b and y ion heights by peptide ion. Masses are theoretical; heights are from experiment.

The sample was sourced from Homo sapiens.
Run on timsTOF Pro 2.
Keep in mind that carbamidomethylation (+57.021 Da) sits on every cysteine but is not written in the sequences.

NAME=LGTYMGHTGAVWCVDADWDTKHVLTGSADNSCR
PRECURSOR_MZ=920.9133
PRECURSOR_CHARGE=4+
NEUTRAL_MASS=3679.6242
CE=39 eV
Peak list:
459.711,884 = b9 2+
536.225,333 = y4
651.252,999 = y5
717.818,154 = b13 2+
809.321,359 = y7
866.342,141 = y8
967.390,128 = y9
981.442,128 = y17 2+
989.451,295 = b10
1016.961,397 = y18 2+
1074.474,512 = y19 2+
1080.474,346 = y10
1088.519,166 = b11
1124.008,435 = y20 2+
1204.024,423 = y21 2+
1274.599,577 = b12
1297.063,577 = y22 2+
1316.601,359 = y12

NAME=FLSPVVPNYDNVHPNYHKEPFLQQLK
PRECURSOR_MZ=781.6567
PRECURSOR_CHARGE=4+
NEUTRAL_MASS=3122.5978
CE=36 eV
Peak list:
261.160,343 = b2
315.203,598 = y5 2+
348.192,264 = b3
388.255,598 = y3
437.263,382 = y7 2+
516.314,666 = y4
565.832,803 = y9 2+
629.398,196 = y5
643.381,98 = b6
821.441,313 = y13 2+
873.519,255 = y7
889.970,98 = y14 2+
996.526,108 = y16 2+
1002.562,255 = y8
1054.040,108 = y17 2+
1061.529,98 = b18 2+
1130.657,98 = y9
1135.571,118 = y18 2+
1174.577,382 = b20 2+
1192.593,519 = y19 2+
1241.119,999 = y20 2+
1290.653,98 = y21 2+
1340.188,196 = y22 2+
1641.875,245 = y13

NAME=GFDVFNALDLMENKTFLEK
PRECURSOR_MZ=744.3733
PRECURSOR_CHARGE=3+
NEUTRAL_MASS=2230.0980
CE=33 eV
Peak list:
320.124,999 = b3
389.239,415 = y3
419.193,698 = b4
536.308,264 = y4
626.834,245 = y10 2+
684.347,226 = y11 2+
740.889,386 = y12 2+
776.408,377 = y13 2+
833.429,311 = y14 2+
848.406,226 = b15 2+
864.425,575 = b8
879.493,94 = y7
906.964,377 = y15 2+
956.498,565 = y16 2+
1008.536,594 = y8
1014.011,547 = y17 2+
1139.577,94 = y9
1252.661,122 = y10
1367.688,320 = y11
1480.772,94 = y12
1551.809,415 = y13

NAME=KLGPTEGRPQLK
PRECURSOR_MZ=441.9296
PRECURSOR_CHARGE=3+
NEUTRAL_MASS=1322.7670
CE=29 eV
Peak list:
414.240,559 = y7 2+
485.308,914 = y4
513.291,999 = y9 2+
541.801,457 = y10 2+
598.343,762 = y11 2+
626.351,339 = b6
683.372,999 = b7
698.431,898 = y6
827.473,711 = y7
928.521,406 = y8

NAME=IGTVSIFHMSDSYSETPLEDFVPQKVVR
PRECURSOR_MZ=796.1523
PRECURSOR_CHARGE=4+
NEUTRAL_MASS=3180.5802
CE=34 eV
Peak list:
272.160,462 = b3
363.735,462 = y6 2+
371.229,487 = b4
413.269,311 = y7 2+
428.240,353 = b8 2+
458.261,403 = b5
486.803,218 = y8 2+
501.351,269 = y4
544.317,705 = y9 2+
629.409,537 = y5
665.380,344 = y11 2+
713.906,353 = y12 2+
726.462,999 = y6
764.430,420 = y13 2+
825.531,176 = y7
827.875,395 = b15 2+
828.951,327 = y14 2+
872.467,487 = y15 2+
953.999,193 = y16 2+
972.599,403 = y8
997.515,311 = y17 2+
1055.029,285 = y18 2+
1087.626,361 = y9
1098.545,361 = y19 2+
1164.065,84 = y20 2+
1216.668,277 = y10
1275.604,395 = b12
1306.129,311 = y22 2+
1426.805,218 = y12
1654.742,92 = b15

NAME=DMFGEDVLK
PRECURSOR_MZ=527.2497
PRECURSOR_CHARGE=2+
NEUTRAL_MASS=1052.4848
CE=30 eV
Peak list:
247.075,81 = b2
260.197,329 = y2
359.265,74 = y3
474.292,130 = y4
580.207,248 = b5
603.335,633 = y5
660.356,999 = y6
794.303,130 = b7
807.425,627 = y7

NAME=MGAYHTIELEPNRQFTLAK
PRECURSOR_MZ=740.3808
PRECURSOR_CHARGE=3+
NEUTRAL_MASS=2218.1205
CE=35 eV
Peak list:
432.282,137 = y4
508.747,125 = b9 2+
537.806,999 = y9 2+
560.229,312 = b5
602.328,125 = y10 2+
658.870,337 = y11 2+
661.276,325 = b6
774.360,175 = b7
779.933,512 = y13 2+
830.457,350 = y14 2+
898.986,350 = y15 2+
903.403,162 = b8
944.954,699 = b16 2+
980.518,325 = y16 2+
1001.496,575 = b17 2+
1037.015,150 = b18 2+
1044.547,575 = y18 2+
1145.530,275 = b10

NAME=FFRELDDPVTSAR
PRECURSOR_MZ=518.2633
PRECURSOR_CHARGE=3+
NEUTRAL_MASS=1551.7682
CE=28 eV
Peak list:
315.682,356 = y6 2+
434.236,999 = y4
462.217,671 = b7 2+
510.743,534 = b8 2+
533.304,602 = y5
580.288,137 = b4
629.823,780 = y11 2+
630.357,274 = y6
703.357,137 = y12 2+
808.399,712 = b6
923.426,534 = b7
1119.547,274 = b9

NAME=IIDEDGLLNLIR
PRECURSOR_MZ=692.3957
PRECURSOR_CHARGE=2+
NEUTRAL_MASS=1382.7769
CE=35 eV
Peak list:
227.175,56 = b2
288.203,326 = y2
342.202,326 = b3
401.287,73 = y3
471.245,123 = b4
515.330,578 = y4
586.272,270 = b5
628.414,500 = y5
643.293,348 = b6
741.498,56 = y6
798.520,859 = y7
913.547,449 = y8
1042.589,432 = y9
1096.589,230 = b10
1157.616,999 = y10
1270.700,174 = y11

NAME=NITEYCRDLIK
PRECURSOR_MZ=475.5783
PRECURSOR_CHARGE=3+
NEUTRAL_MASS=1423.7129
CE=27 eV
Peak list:
373.281,400 = y3
402.723,330 = y6 2+
484.255,529 = y7 2+
548.776,999 = y8 2+
599.300,100 = y9 2+
639.811,509 = b10 2+
967.503,220 = y7
1096.546,110 = y8

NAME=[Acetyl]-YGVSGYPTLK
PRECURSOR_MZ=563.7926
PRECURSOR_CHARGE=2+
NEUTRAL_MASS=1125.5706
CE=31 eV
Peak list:
260.197,692 = y2
362.171,549 = b3
458.297,702 = y4
621.361,132 = y5
678.382,999 = y6
765.414,571 = y7
864.483,505 = y8